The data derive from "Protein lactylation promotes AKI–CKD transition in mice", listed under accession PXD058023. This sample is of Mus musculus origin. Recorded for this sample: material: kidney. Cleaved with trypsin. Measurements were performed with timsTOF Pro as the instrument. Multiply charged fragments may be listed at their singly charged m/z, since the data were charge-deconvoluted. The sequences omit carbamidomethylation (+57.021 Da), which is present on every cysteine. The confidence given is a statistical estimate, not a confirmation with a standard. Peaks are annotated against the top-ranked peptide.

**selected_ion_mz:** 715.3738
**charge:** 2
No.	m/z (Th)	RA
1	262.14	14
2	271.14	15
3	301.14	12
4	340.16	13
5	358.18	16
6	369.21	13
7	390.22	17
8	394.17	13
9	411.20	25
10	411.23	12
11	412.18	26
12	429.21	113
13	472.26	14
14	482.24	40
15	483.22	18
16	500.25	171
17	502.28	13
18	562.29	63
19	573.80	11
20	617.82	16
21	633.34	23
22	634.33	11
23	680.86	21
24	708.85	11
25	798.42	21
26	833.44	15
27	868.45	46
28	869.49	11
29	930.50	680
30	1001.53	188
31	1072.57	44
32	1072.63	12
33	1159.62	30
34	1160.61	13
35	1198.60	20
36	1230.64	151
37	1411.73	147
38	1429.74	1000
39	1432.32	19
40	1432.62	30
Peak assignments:
b3	271.14
b4-H2O	340.16
b4	358.18
internal-APK(+72.02)	369.21
b5-H2O	411.20
b5-NH3	412.18
b5	429.21
b6-H2O	482.24
b6-NH3	483.22
b6	500.25
y6	562.29
y7	633.34
y8	833.44
b9	868.45
y9	930.50
y10	1001.53
y11	1072.57
y12	1159.62
b13	1198.60
y13	1230.64
prec	1429.74
Call: AQASAAPK(+72.02)AGTATGR (confidence 0.90)
PTMs: lactylation on K8
Molecular formula: C58H100N20O22
Theoretical neutral mass: 1428.7321 Da
Precursor mass error: +0.7 ppm
Matched intensity: 87%
Cleavages seen: 9 of 14
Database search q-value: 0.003
From protein: ATP synthase F(1) complex catalytic subunit beta, mitochondrial (Atp5f1b, P56480)
Organism: Mus musculus
Peptide ends: one end was not made by the enzyme
Order taken from the database: A1-Q2, G10-T13, G14-R15